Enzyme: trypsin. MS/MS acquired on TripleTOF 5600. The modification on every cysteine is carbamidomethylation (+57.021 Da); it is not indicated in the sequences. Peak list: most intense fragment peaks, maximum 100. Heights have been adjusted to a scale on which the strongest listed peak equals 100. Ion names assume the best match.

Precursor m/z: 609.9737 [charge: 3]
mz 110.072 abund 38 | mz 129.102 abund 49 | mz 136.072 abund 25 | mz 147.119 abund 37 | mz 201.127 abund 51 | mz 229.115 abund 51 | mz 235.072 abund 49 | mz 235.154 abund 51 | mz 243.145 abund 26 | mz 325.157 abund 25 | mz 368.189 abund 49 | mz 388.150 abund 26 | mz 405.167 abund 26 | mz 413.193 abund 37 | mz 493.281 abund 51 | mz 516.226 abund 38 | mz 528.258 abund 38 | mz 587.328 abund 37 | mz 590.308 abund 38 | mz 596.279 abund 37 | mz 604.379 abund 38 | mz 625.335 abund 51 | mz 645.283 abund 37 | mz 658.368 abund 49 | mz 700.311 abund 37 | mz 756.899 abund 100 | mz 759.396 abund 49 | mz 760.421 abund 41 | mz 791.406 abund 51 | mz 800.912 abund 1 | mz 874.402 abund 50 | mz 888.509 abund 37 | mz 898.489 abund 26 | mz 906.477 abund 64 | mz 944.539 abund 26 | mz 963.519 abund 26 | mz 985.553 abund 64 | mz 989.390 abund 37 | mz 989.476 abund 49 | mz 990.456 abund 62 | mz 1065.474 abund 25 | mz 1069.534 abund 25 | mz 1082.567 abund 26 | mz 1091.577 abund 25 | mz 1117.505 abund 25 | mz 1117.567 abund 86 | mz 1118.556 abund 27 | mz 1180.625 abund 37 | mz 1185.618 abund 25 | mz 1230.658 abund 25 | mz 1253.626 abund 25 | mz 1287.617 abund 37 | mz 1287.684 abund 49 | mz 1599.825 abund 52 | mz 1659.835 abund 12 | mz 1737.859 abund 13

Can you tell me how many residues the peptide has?
Residue count: 17.

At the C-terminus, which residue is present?
R = arginine.

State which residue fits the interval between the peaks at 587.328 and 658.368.
The spacing of 71.040 matches alanine (A), whose residue mass is 71.037.

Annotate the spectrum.
201.127: a2, 229.115: b2, 587.328: y5, 658.368: y6, 756.899: y14++, 791.406: y15-H2O++, 989.476: y9, 1069.534: b10, 1117.567: y10, 1230.658: y11, 1287.684: y12, 1599.825: y15

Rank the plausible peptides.
VESPQGIKDDTAANNIR
ID confidence: very likely
Competing matches: none found

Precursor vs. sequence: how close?
The calculated m/z equals 609.9780; accordingly, the error equals -7.1 ppm.

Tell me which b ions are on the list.
b2 and b10.

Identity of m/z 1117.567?
That peak, m/z 1117.567, is y10: the last 10 residues (KDDTAANNIR), charge 1+.

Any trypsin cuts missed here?
1, namely after K8.